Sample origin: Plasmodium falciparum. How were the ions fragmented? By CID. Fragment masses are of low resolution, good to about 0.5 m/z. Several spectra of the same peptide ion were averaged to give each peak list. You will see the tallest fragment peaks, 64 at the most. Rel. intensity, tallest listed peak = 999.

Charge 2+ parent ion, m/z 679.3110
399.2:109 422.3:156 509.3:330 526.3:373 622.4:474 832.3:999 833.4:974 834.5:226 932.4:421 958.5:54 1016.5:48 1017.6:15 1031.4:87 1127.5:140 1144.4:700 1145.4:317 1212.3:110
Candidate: NVNVVS(+79.97)NEQFK [99%]
Modified residues: phosphorylation on S6; Calculated monoisotopic mass: 1356.6075 Da; Share of listed intensity explained: 73%; Backbone bonds with an ion: 4 of 10; Residues whose order the peaks leave open: N3-V5, S6-E8, Q9-K11
Fragment annotation:
399.2:109(a4+) 422.3:156(y3+) 509.3:330(b5-NH3+) 526.3:373(b5+) 622.4:474(y10++) 832.3:999(y6+) 833.4:974(unknown) 834.5:226(unknown) 932.4:421(y8-H3PO4+) 958.5:54(unknown) 1016.5:48(unknown) 1017.6:15(unknown) 1031.4:87(unknown) 1127.5:140(y9-NH3+) 1144.4:700(y9+) 1145.4:317(y9+ M+1) 1212.3:110(unknown)